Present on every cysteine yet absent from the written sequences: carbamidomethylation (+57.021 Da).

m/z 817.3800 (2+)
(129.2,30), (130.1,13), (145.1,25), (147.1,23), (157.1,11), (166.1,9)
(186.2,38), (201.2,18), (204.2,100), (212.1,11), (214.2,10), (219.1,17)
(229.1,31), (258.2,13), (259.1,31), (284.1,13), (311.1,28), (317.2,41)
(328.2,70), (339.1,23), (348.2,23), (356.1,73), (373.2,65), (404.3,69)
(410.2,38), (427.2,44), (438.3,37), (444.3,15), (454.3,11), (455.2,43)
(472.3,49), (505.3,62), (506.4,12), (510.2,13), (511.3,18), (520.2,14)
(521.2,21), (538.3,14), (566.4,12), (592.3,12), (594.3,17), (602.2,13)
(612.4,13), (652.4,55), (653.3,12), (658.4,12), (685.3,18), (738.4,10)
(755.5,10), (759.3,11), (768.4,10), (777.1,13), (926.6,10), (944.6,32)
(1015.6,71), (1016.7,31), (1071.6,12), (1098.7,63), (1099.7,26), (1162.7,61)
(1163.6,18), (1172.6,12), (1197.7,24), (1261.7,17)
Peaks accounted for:
129.2  y1-H2O
145.1  b2
147.1  y1
186.2  y2-H2O
204.2  y2
259.1  b3
317.2  y3
356.1  b4-NH3
373.2  b4
404.3  y4
444.3  a5
454.3  b5-H2O
455.2  b5-NH3
472.3  b5
505.3  y5
506.4  y5 isotope
602.2  b6-NH3
652.4  y6
653.3  y6 isotope
944.6  y8
1015.6  y9
1016.7  y9 isotope
1162.7  y10
1163.6  y10 isotope
1261.7  y11
Candidate sequences:
* SGNNVM[Oxidation]AEYFTSLGK - 99%
PTMs: oxidation on M6
Calculated monoisotopic mass: 1632.7454 Da
Share of listed intensity explained: 56%
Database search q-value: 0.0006
Organism: Fusarium oxysporum
Precursor neutral mass: 1632.745 Da
Stretches of unproven order: S1-G2, E8-Y9

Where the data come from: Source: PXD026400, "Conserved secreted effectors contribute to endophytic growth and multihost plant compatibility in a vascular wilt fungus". Source species: Fusarium oxysporum f. sp. lycopersici 4287. Apoplastic fluid or culture filtrate concentrated on 3 kDa cutoff Amicon columns, separated by SDS-PAGE, gel pieces excised and in-gel trypsin digested; LC-MS/MS on LTQ Orbitrap Elite. Peptides were produced with trypsin as the protease. MS instrument: LTQ Orbitrap Elite. MS2 resolution: low (0.5 m/z tolerance).